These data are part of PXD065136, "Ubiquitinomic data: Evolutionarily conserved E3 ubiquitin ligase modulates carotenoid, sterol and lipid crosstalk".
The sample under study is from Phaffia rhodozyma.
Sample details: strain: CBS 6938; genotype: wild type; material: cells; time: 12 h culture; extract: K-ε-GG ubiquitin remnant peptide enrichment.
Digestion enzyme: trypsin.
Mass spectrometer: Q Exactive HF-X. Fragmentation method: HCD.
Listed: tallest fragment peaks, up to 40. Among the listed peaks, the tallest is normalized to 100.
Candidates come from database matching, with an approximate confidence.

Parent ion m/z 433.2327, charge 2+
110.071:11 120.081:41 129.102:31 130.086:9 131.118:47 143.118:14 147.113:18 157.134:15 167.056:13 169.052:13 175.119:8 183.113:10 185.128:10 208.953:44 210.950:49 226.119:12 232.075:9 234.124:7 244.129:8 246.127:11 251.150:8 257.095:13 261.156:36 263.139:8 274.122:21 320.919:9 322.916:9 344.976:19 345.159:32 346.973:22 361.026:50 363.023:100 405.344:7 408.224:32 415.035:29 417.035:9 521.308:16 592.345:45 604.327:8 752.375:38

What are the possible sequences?
LC(+57.02)ALFNK (prob. 99%)

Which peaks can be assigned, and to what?
imm(F) = 120.081 | y1-H2O = 129.102 | y1-NH3 = 130.086 | y1 = 147.113 | y2-NH3 = 244.129 | a2 = 246.127 | y2 = 261.156 | b2 = 274.122 | b3 = 345.159 | y3 = 408.224 | y4 = 521.308 | y5 = 592.345 | y6 = 752.375